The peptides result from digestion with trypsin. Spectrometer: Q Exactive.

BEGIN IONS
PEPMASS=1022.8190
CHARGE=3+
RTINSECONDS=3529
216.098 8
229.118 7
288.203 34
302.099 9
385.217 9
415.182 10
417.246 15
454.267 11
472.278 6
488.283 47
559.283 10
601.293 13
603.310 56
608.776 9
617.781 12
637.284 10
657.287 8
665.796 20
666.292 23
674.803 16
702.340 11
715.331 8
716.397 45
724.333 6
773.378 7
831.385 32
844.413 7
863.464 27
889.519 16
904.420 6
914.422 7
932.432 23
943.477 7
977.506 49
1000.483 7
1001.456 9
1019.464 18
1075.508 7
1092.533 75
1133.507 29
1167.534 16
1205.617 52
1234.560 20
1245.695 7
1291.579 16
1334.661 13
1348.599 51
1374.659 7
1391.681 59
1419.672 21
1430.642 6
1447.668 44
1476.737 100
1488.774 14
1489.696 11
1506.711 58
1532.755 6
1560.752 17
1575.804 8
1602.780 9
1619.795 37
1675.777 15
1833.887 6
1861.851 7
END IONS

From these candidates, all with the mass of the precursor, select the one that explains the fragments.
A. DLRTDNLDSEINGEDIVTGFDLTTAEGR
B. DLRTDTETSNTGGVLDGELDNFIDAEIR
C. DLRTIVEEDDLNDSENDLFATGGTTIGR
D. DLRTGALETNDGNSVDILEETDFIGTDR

Answer: B
Series b and y, matched ions: 5 for A, 32 for B, 4 for C and 3 for D.

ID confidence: 99%
What each peak is: [(216.098, "int NT"), (229.118, "b2"), (288.203, "y2"), (302.099, "int DGE"), (385.217, "b3"), (415.182, "int LDGE"), (417.246, "y3"), (488.283, "y4"), (601.293, "b5"), (603.310, "y5"), (608.776, "b11-H2O^2"), (617.781, "b11^2"), (637.284, "b12-H2O^2"), (665.796, "b13-H2O^2"), (666.292, "b13-NH3^2"), (674.803, "b13^2"), (702.340, "b6"), (715.331, "b14-H2O^2"), (716.397, "y6"), (724.333, "b14^2"), (831.385, "b7"), (863.464, "y7"), (914.422, "b8-H2O"), (932.432, "b8"), (977.506, "y8"), (1001.456, "b9-H2O"), (1019.464, "b9"), (1075.508, "y9-NH3"), (1092.533, "y9"), (1133.507, "b10"), (1205.617, "y10"), (1234.560, "b11"), (1291.579, "b12"), (1334.661, "y11"), (1348.599, "b13"), (1374.659, "y12-NH3"), (1391.681, "y12"), (1419.672, "y26^2"), (1430.642, "b14-NH3"), (1447.668, "b14"), (1506.711, "y13"), (1532.755, "a15"), (1560.752, "b15"), (1602.780, "y14-NH3"), (1619.795, "y14"), (1675.777, "b16"), (1861.851, "b18")]